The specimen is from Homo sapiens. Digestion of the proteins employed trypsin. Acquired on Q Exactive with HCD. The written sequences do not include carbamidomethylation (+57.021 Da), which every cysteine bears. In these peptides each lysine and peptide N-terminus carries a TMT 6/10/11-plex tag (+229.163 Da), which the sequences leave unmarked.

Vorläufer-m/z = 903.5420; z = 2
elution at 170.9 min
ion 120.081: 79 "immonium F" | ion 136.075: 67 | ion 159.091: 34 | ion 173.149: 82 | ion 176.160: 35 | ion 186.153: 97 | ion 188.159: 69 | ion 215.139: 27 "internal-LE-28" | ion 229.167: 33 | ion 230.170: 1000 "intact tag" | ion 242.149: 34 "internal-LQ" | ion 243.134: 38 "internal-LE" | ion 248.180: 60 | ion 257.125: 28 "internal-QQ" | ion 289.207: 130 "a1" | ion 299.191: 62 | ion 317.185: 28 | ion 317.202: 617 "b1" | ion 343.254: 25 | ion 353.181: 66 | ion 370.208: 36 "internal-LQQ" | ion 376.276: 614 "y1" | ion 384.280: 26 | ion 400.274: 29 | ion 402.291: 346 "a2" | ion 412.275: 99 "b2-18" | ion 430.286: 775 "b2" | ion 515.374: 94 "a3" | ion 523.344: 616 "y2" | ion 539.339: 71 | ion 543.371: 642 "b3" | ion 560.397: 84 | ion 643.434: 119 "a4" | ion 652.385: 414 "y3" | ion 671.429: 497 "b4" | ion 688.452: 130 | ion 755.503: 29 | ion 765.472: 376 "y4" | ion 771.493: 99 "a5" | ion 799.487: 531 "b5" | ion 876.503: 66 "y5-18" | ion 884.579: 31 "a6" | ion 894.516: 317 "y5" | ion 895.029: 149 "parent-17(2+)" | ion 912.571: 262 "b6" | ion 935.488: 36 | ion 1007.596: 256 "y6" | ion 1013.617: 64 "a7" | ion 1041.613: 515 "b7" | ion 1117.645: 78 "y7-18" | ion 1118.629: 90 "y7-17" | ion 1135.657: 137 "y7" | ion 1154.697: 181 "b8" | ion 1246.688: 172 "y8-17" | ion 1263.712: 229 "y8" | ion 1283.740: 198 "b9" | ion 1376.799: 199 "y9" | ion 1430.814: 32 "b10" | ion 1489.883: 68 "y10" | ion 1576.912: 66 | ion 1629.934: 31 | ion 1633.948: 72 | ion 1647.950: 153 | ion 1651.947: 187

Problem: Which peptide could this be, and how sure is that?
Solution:
1) SILQQLEIEFK - high, 99%

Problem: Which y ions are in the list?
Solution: y1, y2, y3, y4, y5, y6, y7, y8, y9 and y10.

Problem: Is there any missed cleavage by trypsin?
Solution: Missed sites: 0.

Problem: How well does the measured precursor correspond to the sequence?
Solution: Compared with the calculated m/z (903.5425), the error amounts to -0.5 ppm.